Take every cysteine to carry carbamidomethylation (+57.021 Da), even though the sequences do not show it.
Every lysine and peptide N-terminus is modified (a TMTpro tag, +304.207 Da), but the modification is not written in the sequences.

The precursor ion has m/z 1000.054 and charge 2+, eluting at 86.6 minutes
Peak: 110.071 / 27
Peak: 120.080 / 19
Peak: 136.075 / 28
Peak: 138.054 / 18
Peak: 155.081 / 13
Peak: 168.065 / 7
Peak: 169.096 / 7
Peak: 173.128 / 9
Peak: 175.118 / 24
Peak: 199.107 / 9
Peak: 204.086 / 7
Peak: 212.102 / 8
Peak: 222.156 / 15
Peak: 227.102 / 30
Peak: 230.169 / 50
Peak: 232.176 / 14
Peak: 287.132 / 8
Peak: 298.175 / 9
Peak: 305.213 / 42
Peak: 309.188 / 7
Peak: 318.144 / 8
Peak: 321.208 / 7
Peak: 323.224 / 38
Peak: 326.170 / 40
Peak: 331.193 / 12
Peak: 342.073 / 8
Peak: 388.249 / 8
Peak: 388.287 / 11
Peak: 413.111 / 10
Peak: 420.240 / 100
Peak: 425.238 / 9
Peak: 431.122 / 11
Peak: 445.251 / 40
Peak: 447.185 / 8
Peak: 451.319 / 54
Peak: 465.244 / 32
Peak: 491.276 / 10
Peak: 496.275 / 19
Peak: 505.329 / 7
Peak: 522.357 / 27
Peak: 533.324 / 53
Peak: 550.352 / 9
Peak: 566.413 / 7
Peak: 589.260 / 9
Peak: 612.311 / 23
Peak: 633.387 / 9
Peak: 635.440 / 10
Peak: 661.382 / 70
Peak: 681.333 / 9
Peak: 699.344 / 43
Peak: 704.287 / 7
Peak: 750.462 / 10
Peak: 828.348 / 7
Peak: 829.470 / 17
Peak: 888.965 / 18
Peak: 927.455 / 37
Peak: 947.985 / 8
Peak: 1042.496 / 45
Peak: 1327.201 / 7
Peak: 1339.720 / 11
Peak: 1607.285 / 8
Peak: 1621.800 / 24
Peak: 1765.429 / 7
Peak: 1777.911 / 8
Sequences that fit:
- DIQPAFSADDIAK (prob. 99%)
Molecular formula: C77[13C]14H145N17[15N]4O28
Theoretical neutral mass: 1998.0919 Da
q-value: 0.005
Source protein: DNA replication licensing factor MCM3 (Mcm3, P25206)
Protein's organism: Mus musculus
Neutral mass: 1998.093 Da
Assigned peaks:
Peak: 110.071 / 27 n/a
Peak: 120.080 / 19 immonium F
Peak: 136.075 / 28 n/a
Peak: 138.054 / 18 n/a
Peak: 155.081 / 13 n/a
Peak: 168.065 / 7 n/a
Peak: 169.096 / 7 n/a
Peak: 173.128 / 9 n/a
Peak: 175.118 / 24 n/a
Peak: 199.107 / 9 n/a
Peak: 204.086 / 7 n/a
Peak: 212.102 / 8 n/a
Peak: 222.156 / 15 n/a
Peak: 227.102 / 30 n/a
Peak: 230.169 / 50 n/a
Peak: 232.176 / 14 n/a
Peak: 287.132 / 8 n/a
Peak: 298.175 / 9 n/a
Peak: 305.213 / 42 whole tag
Peak: 309.188 / 7 n/a
Peak: 318.144 / 8 n/a
Peak: 321.208 / 7 n/a
Peak: 323.224 / 38 n/a
Peak: 326.170 / 40 n/a
Peak: 331.193 / 12 n/a
Peak: 342.073 / 8 n/a
Peak: 388.249 / 8 n/a
Peak: 388.287 / 11 n/a
Peak: 413.111 / 10 n/a
Peak: 420.240 / 100 b1
Peak: 425.238 / 9 n/a
Peak: 431.122 / 11 n/a
Peak: 445.251 / 40 n/a
Peak: 447.185 / 8 n/a
Peak: 451.319 / 54 y1
Peak: 465.244 / 32 n/a
Peak: 491.276 / 10 n/a
Peak: 496.275 / 19 n/a
Peak: 505.329 / 7 a2
Peak: 522.357 / 27 y2
Peak: 533.324 / 53 b2
Peak: 550.352 / 9 n/a
Peak: 566.413 / 7 n/a
Peak: 589.260 / 9 int(PAFSAD)
Peak: 612.311 / 23 n/a
Peak: 633.387 / 9 a3
Peak: 635.440 / 10 y3
Peak: 661.382 / 70 b3
Peak: 681.333 / 9 n/a
Peak: 699.344 / 43 n/a
Peak: 704.287 / 7 n/a
Peak: 750.462 / 10 y4
Peak: 828.348 / 7 n/a
Peak: 829.470 / 17 b5
Peak: 888.965 / 18 n/a
Peak: 927.455 / 37 n/a
Peak: 947.985 / 8 n/a
Peak: 1042.496 / 45 n/a
Peak: 1327.201 / 7 n/a
Peak: 1339.720 / 11 n/a
Peak: 1607.285 / 8 n/a
Peak: 1621.800 / 24 n/a
Peak: 1765.429 / 7 n/a
Peak: 1777.911 / 8 n/a

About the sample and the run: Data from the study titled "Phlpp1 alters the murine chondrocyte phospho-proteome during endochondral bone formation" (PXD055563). The sample was prepared from Mus musculus. Sample conditions: material: chondrocytes; extract: total protein (unenriched); fraction: 11. The protease here was trypsin. Instrument: Orbitrap Fusion Lumos.